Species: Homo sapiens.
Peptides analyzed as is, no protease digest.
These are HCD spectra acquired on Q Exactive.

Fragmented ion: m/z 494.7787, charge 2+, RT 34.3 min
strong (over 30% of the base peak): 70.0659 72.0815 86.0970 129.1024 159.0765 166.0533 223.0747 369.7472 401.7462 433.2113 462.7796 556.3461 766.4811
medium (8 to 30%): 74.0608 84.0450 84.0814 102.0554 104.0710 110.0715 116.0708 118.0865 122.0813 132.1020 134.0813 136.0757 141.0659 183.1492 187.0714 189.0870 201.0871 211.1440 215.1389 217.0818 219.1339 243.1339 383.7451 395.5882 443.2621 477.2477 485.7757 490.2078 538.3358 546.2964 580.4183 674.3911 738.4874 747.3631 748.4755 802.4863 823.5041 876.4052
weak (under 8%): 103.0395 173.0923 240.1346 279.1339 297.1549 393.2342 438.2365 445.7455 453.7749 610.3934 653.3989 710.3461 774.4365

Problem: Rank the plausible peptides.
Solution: {"GEKKLPIGM(+15.99)": "99%"}

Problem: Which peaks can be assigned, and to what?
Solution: 166.0533 y1, 223.0747 y2, 433.2113 y4, 546.2964 y5, 674.3911 y6, 802.4863 y7, 401.7462 y7^2, 187.0714 b2, 443.2621 b4, 556.3461 b5, 653.3989 b6, 766.4811 b7, 383.7451 b7^2, 823.5041 b8, 610.3934 y6-64, 369.7472 y7-64^2, 393.2342 y7-17^2, 297.1549 b3-18, 538.3358 b5-18, 748.4755 b7-18, 159.0765 a2, 738.4874 a7, 462.7796 parent-64^2, 485.7757 parent-18^2, 183.1492 internal-LP-28, 211.1440 internal-LP, 70.0659 immonium P, 84.0450 immonium E-18, 84.0814 immonium K-17, 86.0970 immonium L/I, 102.0554 immonium E